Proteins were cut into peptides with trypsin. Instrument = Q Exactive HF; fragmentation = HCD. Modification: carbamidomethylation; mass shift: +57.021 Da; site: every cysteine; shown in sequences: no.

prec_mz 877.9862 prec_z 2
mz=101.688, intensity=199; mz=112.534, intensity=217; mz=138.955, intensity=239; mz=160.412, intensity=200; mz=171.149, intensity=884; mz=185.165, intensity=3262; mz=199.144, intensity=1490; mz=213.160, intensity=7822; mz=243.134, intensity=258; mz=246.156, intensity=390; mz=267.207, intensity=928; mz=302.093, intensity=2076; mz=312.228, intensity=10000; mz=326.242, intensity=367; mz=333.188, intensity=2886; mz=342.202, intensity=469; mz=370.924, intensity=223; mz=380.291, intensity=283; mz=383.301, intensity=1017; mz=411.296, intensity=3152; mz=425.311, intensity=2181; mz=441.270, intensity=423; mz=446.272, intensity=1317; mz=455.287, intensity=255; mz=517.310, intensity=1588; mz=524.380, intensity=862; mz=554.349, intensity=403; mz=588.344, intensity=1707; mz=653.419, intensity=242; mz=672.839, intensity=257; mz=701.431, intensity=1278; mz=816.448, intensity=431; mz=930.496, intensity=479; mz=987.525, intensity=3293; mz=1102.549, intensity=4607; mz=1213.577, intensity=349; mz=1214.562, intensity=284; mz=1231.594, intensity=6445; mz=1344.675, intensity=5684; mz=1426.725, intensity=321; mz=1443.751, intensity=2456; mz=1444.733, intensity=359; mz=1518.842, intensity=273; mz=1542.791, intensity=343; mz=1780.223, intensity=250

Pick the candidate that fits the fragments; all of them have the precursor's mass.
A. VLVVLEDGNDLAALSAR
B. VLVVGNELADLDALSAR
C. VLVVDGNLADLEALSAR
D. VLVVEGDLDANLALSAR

Choose A, VLVVLEDGNDLAALSAR. Series b and y, matched ions: 19 for A, 11 for B, 11 for C and 12 for D.

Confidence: firm, 99%
Identified fragments: b3 = 312.228, b2 = 213.160, y12 = 1231.594, y13 = 1344.675, y11 = 1102.549, y10 = 987.525, a2 = 185.165, b4 = 411.296, y3 = 333.188, y14 = 1443.751, int. LVVL = 425.311, y6 = 588.344, y5 = 517.310, int. VV = 199.144, y4 = 446.272, y7 = 701.431, a4 = 383.301, int. VV-CO = 171.149, b5 = 524.380, y9 = 930.496, int. VLE = 342.202, y8 = 816.448, int. VVLE = 441.270, y2 = 246.156, y12-H2O = 1213.577, y14-NH3 = 1426.725, y12-NH3 = 1214.562, int. LE = 243.134, y13²⁺ = 672.839, b6 = 653.419